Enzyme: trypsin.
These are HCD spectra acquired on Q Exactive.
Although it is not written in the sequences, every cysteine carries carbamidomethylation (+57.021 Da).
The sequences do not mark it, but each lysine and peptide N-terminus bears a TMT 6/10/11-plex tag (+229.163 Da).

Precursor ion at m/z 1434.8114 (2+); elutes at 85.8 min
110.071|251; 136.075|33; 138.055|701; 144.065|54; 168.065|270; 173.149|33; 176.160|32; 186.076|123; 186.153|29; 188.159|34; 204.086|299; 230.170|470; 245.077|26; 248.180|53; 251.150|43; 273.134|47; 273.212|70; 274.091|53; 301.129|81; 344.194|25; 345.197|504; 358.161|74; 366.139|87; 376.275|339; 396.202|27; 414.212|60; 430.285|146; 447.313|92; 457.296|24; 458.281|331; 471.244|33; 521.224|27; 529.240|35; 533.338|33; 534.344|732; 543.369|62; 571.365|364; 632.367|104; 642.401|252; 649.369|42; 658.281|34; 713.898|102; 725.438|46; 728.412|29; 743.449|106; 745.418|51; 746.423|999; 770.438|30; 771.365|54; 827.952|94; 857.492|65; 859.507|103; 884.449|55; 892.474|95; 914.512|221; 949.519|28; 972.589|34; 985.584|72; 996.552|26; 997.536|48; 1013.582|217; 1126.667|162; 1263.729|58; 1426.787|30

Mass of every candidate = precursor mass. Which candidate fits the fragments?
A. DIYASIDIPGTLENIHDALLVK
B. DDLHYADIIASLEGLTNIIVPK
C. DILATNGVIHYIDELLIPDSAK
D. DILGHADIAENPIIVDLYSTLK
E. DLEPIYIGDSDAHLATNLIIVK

C fits best. Looking at matched b and y ions, we get 3 for A, 2 for B, 22 for C, 4 for D and 3 for E.

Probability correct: 99%
Annotation: 110.071 [immonium H] | 136.075 [immonium Y] | 230.170 [tag ion] | 245.077 [internal-DE] | 251.150 [internal-IH] | 273.134 [internal-HY-CO] | 301.129 [internal-HY] | 345.197 [b1] | 358.161 [internal-IDE] | 376.275 [y1] | 414.212 [internal-IHY] | 430.285 [a2] | 447.313 [y2] | 458.281 [b2] | 471.244 [internal-IDEL] | 521.224 [internal-YIDE] | 529.240 [internal-HYID] | 534.344 [y3] | 543.369 [a3] | 571.365 [b3] | 642.401 [b4] | 649.369 [y4] | 713.898 [b11++] | 725.438 [b5-H2O] | 728.412 [y5-H2O] | 743.449 [b5] | 746.423 [y5] | 770.438 [b12++] | 827.952 [b13++] | 857.492 [b6] | 859.507 [y6] | 892.474 [b14++] | 914.512 [b7] | 972.589 [y7] | 985.584 [a8] | 996.552 [b8-NH3] | 1013.582 [b8] | 1126.667 [b9] | 1263.729 [b10] | 1426.787 [b11]